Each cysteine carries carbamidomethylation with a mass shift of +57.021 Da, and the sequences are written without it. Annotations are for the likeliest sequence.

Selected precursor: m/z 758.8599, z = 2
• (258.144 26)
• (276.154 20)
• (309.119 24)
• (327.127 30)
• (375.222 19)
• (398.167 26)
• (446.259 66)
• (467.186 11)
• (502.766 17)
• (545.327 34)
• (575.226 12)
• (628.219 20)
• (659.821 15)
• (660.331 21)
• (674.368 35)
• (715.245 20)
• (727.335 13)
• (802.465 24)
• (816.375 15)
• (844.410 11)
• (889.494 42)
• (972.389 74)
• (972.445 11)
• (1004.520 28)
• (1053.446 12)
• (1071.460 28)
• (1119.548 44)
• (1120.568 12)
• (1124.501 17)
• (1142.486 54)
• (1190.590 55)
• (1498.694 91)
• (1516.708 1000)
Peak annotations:
258.144 y_2-H2O
276.154 y_2
309.119 b_3-H2O
327.127 b_3
375.222 y_3
398.167 b_4
446.259 y_4
502.766 y_9++
545.327 y_5
628.219 b_6
659.821 y_12++
674.368 y_6
715.245 b_7
802.465 y_7
889.494 y_8
972.389 b_9
1004.520 y_9
1053.446 b_10-H2O
1071.460 b_10
1119.548 y_10
1142.486 b_11
1190.590 y_11
1516.708 precursor
Rank 1: [-17.0265]-QSQADDSKEVAVEK
Posterior probability: 0.99
Runners-up: none close
Calculated monoisotopic mass: 1515.7053 Da
Cleavages seen: 11 of 13
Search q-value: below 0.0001

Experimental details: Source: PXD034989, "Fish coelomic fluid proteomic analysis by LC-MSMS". The sample was digested using trypsin. Instrument | timsTOF Pro.